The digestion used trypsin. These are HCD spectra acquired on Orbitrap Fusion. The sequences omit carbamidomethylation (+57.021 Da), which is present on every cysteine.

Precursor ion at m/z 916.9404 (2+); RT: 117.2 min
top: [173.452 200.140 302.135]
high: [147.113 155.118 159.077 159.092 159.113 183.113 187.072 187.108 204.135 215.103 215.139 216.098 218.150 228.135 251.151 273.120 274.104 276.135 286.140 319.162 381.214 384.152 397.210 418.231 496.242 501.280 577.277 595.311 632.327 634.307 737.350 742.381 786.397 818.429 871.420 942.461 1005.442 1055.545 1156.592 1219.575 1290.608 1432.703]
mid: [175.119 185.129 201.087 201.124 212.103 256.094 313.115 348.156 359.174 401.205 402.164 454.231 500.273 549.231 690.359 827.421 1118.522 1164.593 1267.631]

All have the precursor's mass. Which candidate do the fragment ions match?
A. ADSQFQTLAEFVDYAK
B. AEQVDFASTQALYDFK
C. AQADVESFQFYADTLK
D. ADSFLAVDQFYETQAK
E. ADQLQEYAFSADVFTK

A
The matched b and y ions number 14 for A, 2 for B, 1 for C, 4 for D and 2 for E.

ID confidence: 0.99
Peak annotations:
147.113 → y1
159.077 → a2
187.072 → b2
200.140 → y2-18
201.124 → y2-17
218.150 → y2
256.094 → b3-18
274.104 → b3
348.156 → int(AEF)
381.214 → y3
384.152 → b4-18
402.164 → b4
496.242 → y4
549.231 → b5
595.311 → y5
742.381 → y6
871.420 → y7
942.461 → y8
1055.545 → y9
1156.592 → y10
1267.631 → y11-17